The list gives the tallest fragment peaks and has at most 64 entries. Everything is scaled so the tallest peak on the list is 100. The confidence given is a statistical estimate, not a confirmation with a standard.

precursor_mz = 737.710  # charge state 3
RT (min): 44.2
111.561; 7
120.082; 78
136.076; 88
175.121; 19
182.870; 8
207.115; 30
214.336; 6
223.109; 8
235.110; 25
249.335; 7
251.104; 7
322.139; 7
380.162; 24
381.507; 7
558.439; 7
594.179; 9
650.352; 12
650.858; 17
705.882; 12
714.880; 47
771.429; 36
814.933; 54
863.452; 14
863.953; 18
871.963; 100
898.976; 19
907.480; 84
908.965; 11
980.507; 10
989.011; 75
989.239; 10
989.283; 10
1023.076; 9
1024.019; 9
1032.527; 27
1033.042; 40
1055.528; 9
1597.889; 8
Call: FSYANSLENIEEGLARLER
ID confidence: confident, 99%
Modified residues: none; Elemental formula: C96H151N27O33; Bonds covered: 9 of 18; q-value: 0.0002; Stretches of unproven order: N9-E18
Assignments: 120.082 immonium F; 136.076 immonium Y; 175.121 y1+; 207.115 a2+; 223.109 SY-CO internal; 235.110 b2+; 251.104 SY internal; 322.139 SYA internal; 380.162 b3-H2O+; 650.352 y11++; 650.858 y11++ iso1; 705.882 y12-H2O++; 714.880 y12++; 771.429 y13++; 814.933 y14++; 863.452 y15-NH3++; 863.953 y15-NH3++ iso1; 871.963 y15++; 898.976 y16-NH3++; 907.480 y16++; 980.507 y17-NH3++; 989.011 y17++; 1024.019 y18-NH3++; 1032.527 y18++

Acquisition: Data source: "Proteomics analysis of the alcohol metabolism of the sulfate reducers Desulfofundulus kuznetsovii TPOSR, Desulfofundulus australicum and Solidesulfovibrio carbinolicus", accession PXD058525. Recorded for this sample: material: cells; genotype: wild type; treatment: electron donor: ethanol; dose: 20 mM; medium: sulfate basal medium with cobalt and vitamin B12; time: mid-exponential phase. Cleavage enzyme: trypsin. Instrument: Orbitrap Exploris 480; fragmentation: HCD.